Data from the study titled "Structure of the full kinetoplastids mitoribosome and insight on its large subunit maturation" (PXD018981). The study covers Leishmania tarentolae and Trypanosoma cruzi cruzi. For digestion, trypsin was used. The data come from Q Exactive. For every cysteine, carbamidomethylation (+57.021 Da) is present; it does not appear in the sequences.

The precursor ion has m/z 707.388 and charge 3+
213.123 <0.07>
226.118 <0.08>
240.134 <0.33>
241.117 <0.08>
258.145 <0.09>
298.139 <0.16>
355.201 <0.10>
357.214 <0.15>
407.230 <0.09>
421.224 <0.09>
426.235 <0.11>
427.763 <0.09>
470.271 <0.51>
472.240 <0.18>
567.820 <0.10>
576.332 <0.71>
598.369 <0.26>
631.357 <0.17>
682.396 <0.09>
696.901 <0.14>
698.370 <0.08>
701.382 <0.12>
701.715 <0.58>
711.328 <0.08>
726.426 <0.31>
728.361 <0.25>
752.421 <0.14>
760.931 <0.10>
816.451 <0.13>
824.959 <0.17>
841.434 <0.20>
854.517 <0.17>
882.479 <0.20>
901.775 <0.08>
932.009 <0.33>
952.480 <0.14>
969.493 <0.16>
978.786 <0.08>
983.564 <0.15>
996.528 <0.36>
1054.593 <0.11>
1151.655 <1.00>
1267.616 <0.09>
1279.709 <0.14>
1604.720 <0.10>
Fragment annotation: [(470.271, "y4"), (598.369, "y5 +K"), (726.426, "y6 +Q"), (854.517, "y7 +K"), (427.763, "y7^2"), (983.564, "y8 +E"), (1054.593, "y9 +A"), (1151.655, "y10 +P"), (576.332, "y10^2"), (1279.709, "y11 +Q"), (696.901, "y12^2 +L"), (760.931, "y13^2 +Q"), (824.959, "y14^2 +Q"), (882.479, "y15^2 +D"), (932.009, "y16^2 +V"), (996.528, "y17^2 +E"), (258.145, "b2 +KE"), (357.214, "b3 +V"), (472.240, "b4 +D"), (728.361, "b6 +QQ"), (841.434, "b7 +L"), (421.224, "b7^2"), (969.493, "b8 +Q"), (355.201, "y6-17^2"), (567.820, "y10-17^2"), (631.357, "y11-18^2"), (752.421, "y13-17^2"), (816.451, "y14-17^2"), (240.134, "b2-18"), (241.117, "b2-17"), (711.328, "b6-17"), (952.480, "b8-17"), (701.382, "p-18^3"), (701.715, "p-17^3"), (226.118, "int QP"), (298.139, "int PAE"), (426.235, "int PAEK")]
Top candidate: KEVDQQLQPAEKQKPTPR
Assignment confidence: 0.99
Chemical formula: C91H154N28O30
Monoisotopic mass: 2119.1386 Da
Bonds covered: 14 of 17
Taxon: Trypanosoma cruzi
Measured neutral mass: 2119.142 Da
Order not shown by the fragments: P15-R18